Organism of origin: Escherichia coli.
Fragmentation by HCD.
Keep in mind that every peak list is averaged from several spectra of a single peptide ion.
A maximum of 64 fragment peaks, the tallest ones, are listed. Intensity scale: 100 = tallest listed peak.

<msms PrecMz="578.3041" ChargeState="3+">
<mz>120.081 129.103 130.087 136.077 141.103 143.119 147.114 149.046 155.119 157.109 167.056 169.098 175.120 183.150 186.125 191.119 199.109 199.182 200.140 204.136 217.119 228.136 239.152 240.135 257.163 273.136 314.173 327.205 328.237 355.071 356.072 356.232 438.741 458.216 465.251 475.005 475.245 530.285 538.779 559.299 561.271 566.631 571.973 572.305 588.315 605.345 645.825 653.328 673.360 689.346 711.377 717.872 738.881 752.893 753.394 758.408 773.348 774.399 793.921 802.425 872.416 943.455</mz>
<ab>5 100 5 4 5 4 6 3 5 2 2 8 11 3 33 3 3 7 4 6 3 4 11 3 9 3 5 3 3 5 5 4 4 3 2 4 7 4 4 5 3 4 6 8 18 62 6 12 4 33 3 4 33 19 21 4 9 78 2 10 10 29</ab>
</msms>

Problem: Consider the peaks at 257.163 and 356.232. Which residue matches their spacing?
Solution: Difference 99.069, in line with valine (V) (residue mass 99.068).

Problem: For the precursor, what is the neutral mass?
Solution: In daltons, 1731.890, from (m/z − 1.00728) × 3.

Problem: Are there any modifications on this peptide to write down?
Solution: No, none to report.

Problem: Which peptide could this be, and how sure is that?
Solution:
  GKAVSDVAERDPGYLR: 99%

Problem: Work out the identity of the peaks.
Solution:
y1 175.120
y5 605.345
y7++ 438.741
y9++ 538.779
y10++ 588.315
y11++ 645.825
y12++ 689.346
y13++ 738.881
y14++ 774.399
y15+++ 559.299
b2 186.125
b3 257.163
b4 356.232
y1-H2O 157.109
b2-NH3 169.098
b3-H2O 239.152
b3-NH3 240.135
b3-H2O++ 120.081
b8-NH3 711.377
a4 328.237
precursor-H2O+++ 572.305
internal KA 200.140
imm Y 136.077